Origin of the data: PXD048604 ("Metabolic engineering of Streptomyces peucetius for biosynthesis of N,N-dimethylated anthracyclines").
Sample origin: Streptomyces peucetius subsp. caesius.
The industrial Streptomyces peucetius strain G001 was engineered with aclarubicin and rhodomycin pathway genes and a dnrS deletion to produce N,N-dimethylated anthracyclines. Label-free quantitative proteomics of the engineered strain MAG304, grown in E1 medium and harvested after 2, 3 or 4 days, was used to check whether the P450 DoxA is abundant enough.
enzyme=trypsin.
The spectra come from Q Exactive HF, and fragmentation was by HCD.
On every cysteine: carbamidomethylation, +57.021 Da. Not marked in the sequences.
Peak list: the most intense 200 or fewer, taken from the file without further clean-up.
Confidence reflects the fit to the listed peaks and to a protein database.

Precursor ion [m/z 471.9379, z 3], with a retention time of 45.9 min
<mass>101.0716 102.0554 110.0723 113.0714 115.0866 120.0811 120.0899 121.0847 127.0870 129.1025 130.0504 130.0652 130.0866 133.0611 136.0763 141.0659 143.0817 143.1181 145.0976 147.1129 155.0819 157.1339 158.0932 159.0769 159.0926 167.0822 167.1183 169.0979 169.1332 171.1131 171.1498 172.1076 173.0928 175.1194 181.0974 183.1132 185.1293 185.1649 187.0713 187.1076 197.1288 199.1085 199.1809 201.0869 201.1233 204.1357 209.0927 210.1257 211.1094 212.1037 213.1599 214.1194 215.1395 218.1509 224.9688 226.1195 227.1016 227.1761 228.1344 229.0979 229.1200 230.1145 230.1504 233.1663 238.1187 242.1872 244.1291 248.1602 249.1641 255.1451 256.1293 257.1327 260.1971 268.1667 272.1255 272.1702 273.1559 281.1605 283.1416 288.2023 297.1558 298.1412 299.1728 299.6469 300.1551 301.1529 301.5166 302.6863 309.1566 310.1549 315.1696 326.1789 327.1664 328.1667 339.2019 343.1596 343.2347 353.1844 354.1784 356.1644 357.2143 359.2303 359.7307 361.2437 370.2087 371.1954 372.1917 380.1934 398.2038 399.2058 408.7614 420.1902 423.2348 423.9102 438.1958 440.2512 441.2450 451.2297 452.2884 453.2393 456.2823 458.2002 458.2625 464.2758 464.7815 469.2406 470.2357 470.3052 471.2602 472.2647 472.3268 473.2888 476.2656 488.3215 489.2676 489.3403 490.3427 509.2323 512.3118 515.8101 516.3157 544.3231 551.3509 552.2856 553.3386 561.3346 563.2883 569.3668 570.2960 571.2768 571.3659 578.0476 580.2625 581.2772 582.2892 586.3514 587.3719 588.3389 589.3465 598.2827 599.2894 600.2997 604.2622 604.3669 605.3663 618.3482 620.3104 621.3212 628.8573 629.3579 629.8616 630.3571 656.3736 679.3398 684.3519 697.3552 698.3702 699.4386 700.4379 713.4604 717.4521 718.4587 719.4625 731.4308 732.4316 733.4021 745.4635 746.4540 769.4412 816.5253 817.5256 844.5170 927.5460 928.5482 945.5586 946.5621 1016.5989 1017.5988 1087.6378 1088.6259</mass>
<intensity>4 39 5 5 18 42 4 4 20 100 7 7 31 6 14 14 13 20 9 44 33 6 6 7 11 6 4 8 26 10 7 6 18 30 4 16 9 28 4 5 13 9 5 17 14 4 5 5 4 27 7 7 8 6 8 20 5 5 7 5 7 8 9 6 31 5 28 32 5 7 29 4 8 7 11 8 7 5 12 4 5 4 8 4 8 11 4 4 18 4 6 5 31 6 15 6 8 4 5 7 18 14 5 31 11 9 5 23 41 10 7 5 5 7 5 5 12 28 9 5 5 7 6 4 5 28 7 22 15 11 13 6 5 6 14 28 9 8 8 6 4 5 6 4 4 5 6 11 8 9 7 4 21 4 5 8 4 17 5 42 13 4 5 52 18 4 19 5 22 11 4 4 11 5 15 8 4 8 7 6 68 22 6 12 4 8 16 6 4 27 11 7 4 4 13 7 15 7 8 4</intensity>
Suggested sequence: PGTAAAEVLDKLTK
Probability: 99%
Formula: C62H108N16O21; Calculated mass: 1412.7875 Da; Mass error: +3.1 ppm; Bond coverage: 12 of 13; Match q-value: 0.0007; Neutral mass: 1412.792 Da; Residues the ladder does not order: P1-G2
Annotated peaks: y1 147.1129 | y2 248.1602 | y3 361.2437 | y4 489.3403 | y5 604.3669 | y5++ 302.6863 | y6 717.4521 | y6++ 359.2303 | y7 816.5253 | y7++ 408.7614 | y8 945.5586 | y9 1016.5989 | y10 1087.6378 | y10++ 544.3231 | b2 155.0819 | b3 256.1293 | b4 327.1664 | b5 398.2038 | b6 469.2406 | b7 598.2827 | b8 697.3552 | y1-H2O 129.1025 | y1-NH3 130.0866 | y2-H2O 230.1504 | y3-H2O 343.2347 | y5-H2O 586.3514 | y6-H2O 699.4386 | y8-H2O 927.5460 | y8-H2O++ 464.2758 | b3-H2O 238.1187 | b4-H2O 309.1566 | b5-H2O 380.1934 | b6-H2O 451.2297 | b8-H2O 679.3398 | a2 127.0870 | a3 228.1344 | a4 299.1728 | a5 370.2087 | a6 441.2450 | int AA-CO 115.0866 | int GT-H2O 141.0659 | int AA 143.0817 | int TA-CO 145.0976 | int GT 159.0769 | int TA 173.0928 | int VL-CO 185.1649 | int LT-H2O 197.1288 | int AE 201.0869 | int EV-CO 201.1233 | int EV-H2O 211.1094 | int GTA-H2O 212.1037 | int VL 213.1599 | int AAA 214.1194 | int LT 215.1395 | int EV 229.1200 | int GTA 230.1145 | int KL 242.1872 | int DK 244.1291 | int AAE 272.1255 | int AEV 300.1551 | int GTAA 301.1529 | int AAAE 343.1596 | int LDK 357.2143 | int AAEV 371.1954 | int VLDK 456.2823 | int DKLT 458.2625 | E immonium 102.0554 | y2 isotope 249.1641 | b3 isotope 257.1327 | b4 isotope 328.1667 | y6++ isotope 359.7307 | b5 isotope 399.2058 | y4 isotope 490.3427 | b7 isotope 599.2894 | y5 isotope 605.3663 | y6-H2O isotope 700.4379 | y6 isotope 718.4587 | y6 2nd isotope 719.4625 | y7 isotope 817.5256 | y8-H2O isotope 928.5482 | y8 isotope 946.5621 | y9 isotope 1017.5988